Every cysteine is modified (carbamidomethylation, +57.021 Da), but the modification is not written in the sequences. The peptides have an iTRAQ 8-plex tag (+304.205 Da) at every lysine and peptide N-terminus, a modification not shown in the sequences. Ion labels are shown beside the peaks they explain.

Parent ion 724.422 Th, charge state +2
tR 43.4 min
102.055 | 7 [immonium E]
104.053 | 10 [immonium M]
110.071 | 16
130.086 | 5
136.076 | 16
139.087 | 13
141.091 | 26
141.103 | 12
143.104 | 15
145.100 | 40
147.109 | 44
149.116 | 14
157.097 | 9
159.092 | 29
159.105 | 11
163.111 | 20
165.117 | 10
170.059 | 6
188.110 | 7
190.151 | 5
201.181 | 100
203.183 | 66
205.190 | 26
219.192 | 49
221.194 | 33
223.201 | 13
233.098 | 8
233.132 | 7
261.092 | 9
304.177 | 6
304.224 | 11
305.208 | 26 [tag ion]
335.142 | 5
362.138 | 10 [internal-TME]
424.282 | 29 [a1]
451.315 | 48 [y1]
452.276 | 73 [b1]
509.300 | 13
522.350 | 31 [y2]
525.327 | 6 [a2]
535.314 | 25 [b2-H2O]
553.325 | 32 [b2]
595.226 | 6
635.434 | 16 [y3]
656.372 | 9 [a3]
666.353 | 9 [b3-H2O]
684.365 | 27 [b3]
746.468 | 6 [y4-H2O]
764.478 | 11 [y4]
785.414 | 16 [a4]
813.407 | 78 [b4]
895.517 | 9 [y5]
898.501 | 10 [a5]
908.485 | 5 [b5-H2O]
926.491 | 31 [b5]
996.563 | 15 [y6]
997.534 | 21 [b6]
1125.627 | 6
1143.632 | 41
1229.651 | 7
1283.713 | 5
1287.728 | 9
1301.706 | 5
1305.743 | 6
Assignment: FTMELAK 0.99
Modifications: only the fixed ones
Explained intensity: 43%
Backbone bonds with an ion: 6 of 6
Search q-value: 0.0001
Residues the ladder does not order: none

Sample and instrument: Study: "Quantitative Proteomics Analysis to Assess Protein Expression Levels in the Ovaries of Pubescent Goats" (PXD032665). Source organism: Capra hircus. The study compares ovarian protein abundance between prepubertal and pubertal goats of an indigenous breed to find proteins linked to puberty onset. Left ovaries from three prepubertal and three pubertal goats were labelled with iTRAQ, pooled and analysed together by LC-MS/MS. The enzyme used for digestion was trypsin. Instrument of acquisition: Q Exactive HF.